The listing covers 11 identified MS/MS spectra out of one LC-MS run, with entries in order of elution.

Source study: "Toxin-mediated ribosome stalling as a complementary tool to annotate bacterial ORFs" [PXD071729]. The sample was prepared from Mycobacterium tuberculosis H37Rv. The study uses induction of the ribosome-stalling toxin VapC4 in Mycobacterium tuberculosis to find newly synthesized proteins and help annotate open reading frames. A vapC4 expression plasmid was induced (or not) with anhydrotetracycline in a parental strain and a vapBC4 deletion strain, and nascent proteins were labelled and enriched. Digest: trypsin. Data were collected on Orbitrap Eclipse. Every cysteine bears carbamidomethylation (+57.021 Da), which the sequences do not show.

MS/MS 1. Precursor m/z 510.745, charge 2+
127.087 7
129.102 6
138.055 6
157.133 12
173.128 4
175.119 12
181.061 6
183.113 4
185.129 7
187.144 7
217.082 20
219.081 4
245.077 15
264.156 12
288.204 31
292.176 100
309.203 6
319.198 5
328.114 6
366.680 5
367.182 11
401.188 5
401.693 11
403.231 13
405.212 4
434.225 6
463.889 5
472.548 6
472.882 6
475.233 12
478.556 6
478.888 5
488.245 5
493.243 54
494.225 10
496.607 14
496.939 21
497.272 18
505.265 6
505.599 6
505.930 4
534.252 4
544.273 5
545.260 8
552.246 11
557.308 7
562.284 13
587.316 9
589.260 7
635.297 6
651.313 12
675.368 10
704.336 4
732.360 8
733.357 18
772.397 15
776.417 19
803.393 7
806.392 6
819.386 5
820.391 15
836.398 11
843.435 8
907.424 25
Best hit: DETLQDTAK - highly likely, 90%
Peak assignments:
217.08 → a2
776.42 → y7
245.08 → b2
562.28 → y5
675.37 → y6
545.26 → y5-17
129.10 → y1-18
434.23 → y4
328.11 → b3-18
544.27 → y5-18
319.20 → y3

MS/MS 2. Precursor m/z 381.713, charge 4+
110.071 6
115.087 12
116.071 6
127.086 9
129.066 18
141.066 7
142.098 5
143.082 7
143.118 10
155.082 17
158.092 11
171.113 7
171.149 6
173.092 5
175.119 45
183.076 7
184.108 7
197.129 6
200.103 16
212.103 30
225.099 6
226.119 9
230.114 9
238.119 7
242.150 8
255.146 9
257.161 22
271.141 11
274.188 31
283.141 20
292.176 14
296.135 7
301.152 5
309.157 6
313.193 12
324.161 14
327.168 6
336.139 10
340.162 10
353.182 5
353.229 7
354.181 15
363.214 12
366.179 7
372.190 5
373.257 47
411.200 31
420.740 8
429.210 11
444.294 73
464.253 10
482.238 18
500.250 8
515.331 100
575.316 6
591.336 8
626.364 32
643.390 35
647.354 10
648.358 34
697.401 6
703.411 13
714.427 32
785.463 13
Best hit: QANLAVSHAESIRK - highly likely, 90%
Peak assignments:
200.10 → b2
703.41 → y6
464.25 → y8^2+
420.74 → y7^2+
183.08 → b2-17
296.14 → b3-18
110.07 → imm(H)
Probable co-eluting peptide: GAAGTAAQAAVVR/3 at m/z 381.55, with b2 129.07, y1 175.12, y2 274.19, y3 373.26, b6 429.21, y4 444.29, b7 500.25, y5 515.33, y6 643.39, y7 714.43, y8 785.46

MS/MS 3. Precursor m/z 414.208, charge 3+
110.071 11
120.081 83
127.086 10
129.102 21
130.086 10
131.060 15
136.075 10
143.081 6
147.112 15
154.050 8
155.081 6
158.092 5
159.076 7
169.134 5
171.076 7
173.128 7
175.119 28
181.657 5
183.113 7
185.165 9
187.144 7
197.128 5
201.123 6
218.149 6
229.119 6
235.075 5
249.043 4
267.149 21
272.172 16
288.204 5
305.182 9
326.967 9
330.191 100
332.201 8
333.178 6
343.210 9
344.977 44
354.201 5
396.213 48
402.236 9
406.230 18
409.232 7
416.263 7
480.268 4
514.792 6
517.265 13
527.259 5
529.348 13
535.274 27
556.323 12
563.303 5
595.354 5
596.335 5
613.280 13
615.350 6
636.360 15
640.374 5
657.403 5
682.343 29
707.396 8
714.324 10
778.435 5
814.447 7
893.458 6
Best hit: SM[Oxidation]IDAAGGLHPR - highly likely, 90%
Peak assignments:
175.12 → y1
272.17 → y2
636.36 → y6
110.07 → imm(H)
707.40 → y7
409.23 → y3
171.08 → b2-64
893.46 → y9
235.08 → b2
158.09 → y1-17
354.20 → y7^2+
778.44 → y8

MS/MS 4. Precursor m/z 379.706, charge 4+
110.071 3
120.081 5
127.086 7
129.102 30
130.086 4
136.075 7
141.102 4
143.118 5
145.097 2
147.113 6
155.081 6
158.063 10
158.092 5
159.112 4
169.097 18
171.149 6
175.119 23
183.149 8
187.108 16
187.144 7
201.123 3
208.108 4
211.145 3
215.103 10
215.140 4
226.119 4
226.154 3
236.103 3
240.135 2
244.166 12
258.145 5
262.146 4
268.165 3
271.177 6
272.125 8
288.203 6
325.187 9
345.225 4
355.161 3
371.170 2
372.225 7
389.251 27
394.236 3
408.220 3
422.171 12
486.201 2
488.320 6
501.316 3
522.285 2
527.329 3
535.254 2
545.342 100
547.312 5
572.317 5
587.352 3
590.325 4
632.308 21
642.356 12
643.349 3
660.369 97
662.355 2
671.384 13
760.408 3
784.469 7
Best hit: MKVNPSVKPICDK - highly likely, 90%
Peak assignments:
129.10 → y1-18
632.31 → y5
422.17 → y3
147.11 → y1
130.09 → y1-17
760.41 → y6
535.25 → y4
522.29 → y9^2+

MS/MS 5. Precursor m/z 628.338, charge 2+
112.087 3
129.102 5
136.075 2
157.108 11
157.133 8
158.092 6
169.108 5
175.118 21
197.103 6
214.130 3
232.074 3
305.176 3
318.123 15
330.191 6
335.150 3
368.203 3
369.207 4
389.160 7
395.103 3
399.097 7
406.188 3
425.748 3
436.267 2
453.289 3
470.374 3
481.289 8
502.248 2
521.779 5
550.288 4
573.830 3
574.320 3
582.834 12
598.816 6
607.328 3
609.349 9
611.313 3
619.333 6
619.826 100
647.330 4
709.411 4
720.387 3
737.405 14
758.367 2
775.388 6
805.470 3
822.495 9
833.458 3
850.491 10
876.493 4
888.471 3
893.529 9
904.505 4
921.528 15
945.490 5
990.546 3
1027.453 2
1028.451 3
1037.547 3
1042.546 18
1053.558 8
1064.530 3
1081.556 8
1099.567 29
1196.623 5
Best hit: RGPGIQQLACR - almost certain, 99%
Peak assignments:
619.83 → parent-17^2+
1099.57 → y10
175.12 → y1
1042.55 → y9
921.53 → b9
318.12 → y2-17
737.41 → b7
157.11 → y1-18
850.49 → b8
893.53 → a9
822.50 → a8
609.35 → b6
1081.56 → b10
1053.56 → a10
481.29 → b5
389.16 → y3-17
775.39 → y6
197.10 → b2-17
619.33 → parent-18^2+
158.09 → y1-17
521.78 → y9^2+
945.49 → y8
709.41 → a7
904.51 → b9-17
369.21 → b7^2+
550.29 → y10^2+
647.33 → y5
406.19 → y3
425.75 → b8^2+
335.15 → y2
214.13 → b2
305.18 → b6^2+
720.39 → b7-17
368.20 → b4
833.46 → b8-17
232.07 → int(AC)
888.47 → y7
112.09 → imm(R-17)
1064.53 → b10-17
758.37 → y6-17
502.25 → y4-17

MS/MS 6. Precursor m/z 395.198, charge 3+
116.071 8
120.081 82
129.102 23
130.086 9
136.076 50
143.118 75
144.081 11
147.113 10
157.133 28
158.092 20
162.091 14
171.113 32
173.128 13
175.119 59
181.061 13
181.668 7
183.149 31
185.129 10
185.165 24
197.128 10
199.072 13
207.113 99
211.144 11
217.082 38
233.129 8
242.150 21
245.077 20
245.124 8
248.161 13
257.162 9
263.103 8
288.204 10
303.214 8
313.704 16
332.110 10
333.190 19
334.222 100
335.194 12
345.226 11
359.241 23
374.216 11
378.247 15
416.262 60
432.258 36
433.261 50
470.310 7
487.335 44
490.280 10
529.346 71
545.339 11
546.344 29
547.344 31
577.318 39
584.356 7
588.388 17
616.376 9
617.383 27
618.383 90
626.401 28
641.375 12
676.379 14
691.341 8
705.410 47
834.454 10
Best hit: SFDESMALRK - almost certain, 99%
Peak assignments:
207.11 → a2
618.38 → y5
120.08 → imm(F)
705.41 → y6
487.34 → y4
129.10 → y1-18
332.11 → int(DES)
834.45 → y7
147.11 → y1
130.09 → y1-17
303.21 → y2
470.31 → y4-17

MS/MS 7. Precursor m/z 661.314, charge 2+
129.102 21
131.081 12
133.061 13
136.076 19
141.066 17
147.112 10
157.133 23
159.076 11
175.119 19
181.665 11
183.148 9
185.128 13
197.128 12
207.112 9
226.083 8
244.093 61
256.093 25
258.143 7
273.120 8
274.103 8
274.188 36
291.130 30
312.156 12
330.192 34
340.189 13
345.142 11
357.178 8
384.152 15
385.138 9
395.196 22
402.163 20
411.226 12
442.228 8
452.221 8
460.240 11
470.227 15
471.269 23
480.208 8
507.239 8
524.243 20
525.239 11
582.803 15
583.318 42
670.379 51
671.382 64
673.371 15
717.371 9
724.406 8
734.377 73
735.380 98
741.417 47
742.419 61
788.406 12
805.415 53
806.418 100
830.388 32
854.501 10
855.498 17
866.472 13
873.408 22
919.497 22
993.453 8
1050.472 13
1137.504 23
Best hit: ALSGYSCPPDVR - almost certain, 99%
Peak assignments:
583.32 → y5
274.19 → y2
830.39 → y7
1137.50 → y10
157.13 → a2
136.08 → imm(Y)
175.12 → y1
185.13 → b2
1050.47 → y9
993.45 → y8
Probable co-eluting peptide: GTDQIAPLEM[Oxidation]TK/2 at m/z 660.33, with y1 147.11, b2 159.08, b3 274.10, y3 395.20, b4 402.16, y4 524.24, y6 734.38, y7 805.42

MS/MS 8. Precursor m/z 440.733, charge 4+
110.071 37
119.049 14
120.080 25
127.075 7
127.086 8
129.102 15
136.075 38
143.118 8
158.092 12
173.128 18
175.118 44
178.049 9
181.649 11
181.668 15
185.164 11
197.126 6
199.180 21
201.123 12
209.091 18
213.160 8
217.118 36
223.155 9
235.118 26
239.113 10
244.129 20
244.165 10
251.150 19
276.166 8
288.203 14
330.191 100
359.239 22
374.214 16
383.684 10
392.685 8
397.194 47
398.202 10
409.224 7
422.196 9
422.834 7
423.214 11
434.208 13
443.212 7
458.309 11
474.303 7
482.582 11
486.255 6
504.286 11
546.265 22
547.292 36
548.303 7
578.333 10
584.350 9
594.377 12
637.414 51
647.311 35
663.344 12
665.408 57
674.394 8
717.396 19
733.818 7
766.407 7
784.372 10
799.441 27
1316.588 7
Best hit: LSPHLLVDTHTGDQAR - almost certain, 99%
Peak assignments:
175.12 → y1
110.07 → imm(H)
647.31 → y6
546.27 → y5
173.13 → a2
374.21 → y3
434.21 → y8-18^2+
663.34 → y12^2+
158.09 → y1-17
201.12 → b2
383.68 → y7-18^2+
784.37 → y7
392.69 → y7^2+
443.21 → y8^2+
548.30 → b10-18^2+

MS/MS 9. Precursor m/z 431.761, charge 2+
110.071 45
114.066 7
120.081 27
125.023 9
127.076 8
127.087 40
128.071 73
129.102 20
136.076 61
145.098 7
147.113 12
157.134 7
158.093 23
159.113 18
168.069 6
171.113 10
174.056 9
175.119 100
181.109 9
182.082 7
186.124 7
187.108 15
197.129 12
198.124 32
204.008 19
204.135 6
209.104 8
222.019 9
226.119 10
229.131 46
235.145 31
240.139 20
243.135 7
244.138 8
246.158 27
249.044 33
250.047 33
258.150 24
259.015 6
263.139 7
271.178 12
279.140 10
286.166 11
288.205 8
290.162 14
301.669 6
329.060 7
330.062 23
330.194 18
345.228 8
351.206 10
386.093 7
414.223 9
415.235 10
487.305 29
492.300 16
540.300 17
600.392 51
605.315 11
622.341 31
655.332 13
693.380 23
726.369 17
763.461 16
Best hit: VYLAQLR - almost certain, 98%
Peak assignments:
175.12 → y1
136.08 → imm(Y)
600.39 → y5
235.15 → a2
487.31 → y4
158.09 → y1-17
763.46 → y6
271.18 → y2-17
288.21 → y2
263.14 → b2

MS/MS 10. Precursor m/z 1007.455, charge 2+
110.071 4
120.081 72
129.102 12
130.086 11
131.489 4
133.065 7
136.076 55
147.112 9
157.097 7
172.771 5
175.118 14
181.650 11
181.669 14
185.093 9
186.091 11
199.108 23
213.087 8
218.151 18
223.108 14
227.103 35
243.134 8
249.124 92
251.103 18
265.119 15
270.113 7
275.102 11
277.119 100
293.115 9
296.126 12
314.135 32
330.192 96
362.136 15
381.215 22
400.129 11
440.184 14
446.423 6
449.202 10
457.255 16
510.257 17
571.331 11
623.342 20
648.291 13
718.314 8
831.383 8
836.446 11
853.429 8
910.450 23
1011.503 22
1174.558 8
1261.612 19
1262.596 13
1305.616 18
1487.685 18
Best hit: FEYSPESYTGTELEYAK - almost certain, 99%
Peak assignments:
277.12 → b2
249.12 → a2
120.08 → imm(F)
136.08 → imm(Y)
227.10 → int(PE)
314.14 → int(SPE)
199.11 → int(PE-28)
910.45 → y8
1011.50 → y9
381.22 → y3
623.34 → y5
1261.61 → y11
1487.69 → y13
251.10 → int(YS)
218.15 → y2
510.26 → y4
265.12 → int(YT)
223.11 → int(YS-28)
440.18 → b3
296.13 → int(SPE-18)
129.10 → y1-18
275.10 → int(EY-18)
130.09 → y1-17
293.12 → int(EY)
147.11 → y1
185.09 → int(SP)
1174.56 → y10
853.43 → y7
243.13 → int(EL)
157.10 → int(SP-28)

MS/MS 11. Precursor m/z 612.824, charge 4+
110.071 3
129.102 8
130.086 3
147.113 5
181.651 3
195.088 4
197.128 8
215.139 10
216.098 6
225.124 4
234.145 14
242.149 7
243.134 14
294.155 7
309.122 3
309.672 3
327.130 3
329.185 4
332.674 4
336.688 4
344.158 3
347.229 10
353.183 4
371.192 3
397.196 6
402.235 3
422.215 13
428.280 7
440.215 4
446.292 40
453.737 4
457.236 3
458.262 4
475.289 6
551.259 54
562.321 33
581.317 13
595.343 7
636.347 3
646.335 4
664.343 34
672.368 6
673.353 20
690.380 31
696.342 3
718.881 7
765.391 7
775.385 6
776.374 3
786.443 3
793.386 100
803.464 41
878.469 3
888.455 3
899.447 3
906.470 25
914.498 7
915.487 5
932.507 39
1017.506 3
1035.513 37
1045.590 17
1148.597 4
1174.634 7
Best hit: IAGGVDSALDIGVVDEKIDPAHTR - highly likely, 90%
Peak assignments:
581.32 → y5
242.15 → b3
718.88 → y13^2+
1017.51 → y19-17^2+
899.45 → b10
696.34 → y6
110.07 → imm(H)